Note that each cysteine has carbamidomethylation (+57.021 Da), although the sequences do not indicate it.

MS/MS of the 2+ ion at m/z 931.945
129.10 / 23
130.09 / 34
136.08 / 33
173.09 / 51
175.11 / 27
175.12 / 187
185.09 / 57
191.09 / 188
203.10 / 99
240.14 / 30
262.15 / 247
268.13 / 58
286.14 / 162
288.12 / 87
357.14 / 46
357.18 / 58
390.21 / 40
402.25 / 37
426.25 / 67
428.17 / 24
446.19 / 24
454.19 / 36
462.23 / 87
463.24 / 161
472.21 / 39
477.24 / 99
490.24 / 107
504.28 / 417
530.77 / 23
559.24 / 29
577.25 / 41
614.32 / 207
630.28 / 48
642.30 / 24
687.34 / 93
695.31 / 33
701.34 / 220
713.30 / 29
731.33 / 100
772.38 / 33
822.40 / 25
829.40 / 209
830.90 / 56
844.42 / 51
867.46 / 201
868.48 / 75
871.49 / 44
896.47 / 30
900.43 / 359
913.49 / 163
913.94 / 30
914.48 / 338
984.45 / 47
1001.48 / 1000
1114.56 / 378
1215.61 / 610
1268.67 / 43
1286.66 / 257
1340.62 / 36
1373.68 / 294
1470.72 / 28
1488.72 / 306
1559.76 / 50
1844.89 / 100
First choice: TTTADSATITAQSHSQSR
Match confidence: firm
Modified residues: none
Intensity explained: 65%
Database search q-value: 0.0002
Protein's organism: Streptomyces rimosus
Ion assignments: 1001.48 y9, 1215.61 y11, 1114.56 y10, 900.43 y8, 1488.72 y14, 1373.68 y13, 1286.66 y12, 262.15 y2, 701.34 y6, 829.40 y7, 175.12 y1, 286.14 b3-H2O, 731.33 b8-H2O, 203.10 b2, 477.24 y4, 687.34 y13²⁺, 288.12 internal-TAD, 357.18 b4-H2O, 185.09 b2-H2O, 830.90 y16²⁺, 173.09 internal-TA, 1559.76 y15, 630.28 b7-H2O, 984.45 y9-NH3, 577.25 b6, 390.21 y3, 472.21 b5-H2O, 559.24 b6-H2O, 175.11 a2, 822.40 y16-NH3²⁺

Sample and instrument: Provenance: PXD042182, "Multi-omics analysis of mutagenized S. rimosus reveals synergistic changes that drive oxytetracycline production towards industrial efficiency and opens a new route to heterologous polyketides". This sample is of Streptomyces rimosus subsp. rimosus origin. Experimental condition: material: cells. Digestion of the proteins employed trypsin. Acquisition instrument: Q Exactive HF. The peak lists were processed by MaxQuant, which moves fragments of known charge to their 1+ m/z.